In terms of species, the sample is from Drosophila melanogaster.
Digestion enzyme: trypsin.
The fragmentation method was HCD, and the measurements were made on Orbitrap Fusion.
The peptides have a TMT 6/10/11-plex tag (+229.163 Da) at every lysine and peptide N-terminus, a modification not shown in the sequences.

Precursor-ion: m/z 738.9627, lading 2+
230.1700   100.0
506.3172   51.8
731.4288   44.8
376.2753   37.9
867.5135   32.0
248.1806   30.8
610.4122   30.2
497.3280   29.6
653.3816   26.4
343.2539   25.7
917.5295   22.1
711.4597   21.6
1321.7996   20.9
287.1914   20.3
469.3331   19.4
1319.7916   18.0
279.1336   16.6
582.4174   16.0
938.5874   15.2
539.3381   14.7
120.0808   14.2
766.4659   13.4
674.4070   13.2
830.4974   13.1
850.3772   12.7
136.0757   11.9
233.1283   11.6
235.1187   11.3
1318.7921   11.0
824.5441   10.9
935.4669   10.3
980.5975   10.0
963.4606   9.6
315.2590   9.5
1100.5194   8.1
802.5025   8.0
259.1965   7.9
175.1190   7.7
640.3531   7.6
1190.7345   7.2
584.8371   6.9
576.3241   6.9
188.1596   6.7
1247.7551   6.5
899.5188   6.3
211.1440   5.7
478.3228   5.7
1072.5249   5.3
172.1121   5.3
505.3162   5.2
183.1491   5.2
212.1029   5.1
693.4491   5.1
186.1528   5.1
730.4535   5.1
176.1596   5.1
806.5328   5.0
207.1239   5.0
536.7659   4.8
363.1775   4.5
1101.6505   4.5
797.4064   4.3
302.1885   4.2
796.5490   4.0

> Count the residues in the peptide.
Peptide length = 9 residues.

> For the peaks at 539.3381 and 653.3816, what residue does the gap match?
For a gap of 114.0435, the match is asparagine (N), with residue mass 114.0429.

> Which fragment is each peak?
136.0757 -> Y immonium; 230.1700 -> whole tag; 259.1965 -> a1; 287.1914 -> b1; 376.2753 -> y1; 469.3331 -> a3; 497.3280 -> b3; 539.3381 -> y2; 582.4174 -> a4; 610.4122 -> b4; 653.3816 -> y3; 693.4491 -> b5-H2O; 711.4597 -> b5; 730.4535 -> precursor-NH3 2+; 766.4659 -> y4; 796.5490 -> a6; 806.5328 -> b6-H2O; 824.5441 -> b6; 867.5135 -> y5; 938.5874 -> b7; 980.5975 -> y6; 1101.6505 -> b8; 1190.7345 -> y8

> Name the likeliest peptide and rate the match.
GPLITINYK (confidence 0.99)

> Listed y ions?
y1, y2, y3, y4, y5, y6 and y8.

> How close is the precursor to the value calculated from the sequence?
The calculated m/z comes out at 738.9631, for an error of -0.6 ppm.

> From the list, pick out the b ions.
b1, b3, b4, b5, b6, b7 and b8.

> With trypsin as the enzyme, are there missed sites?
It has none.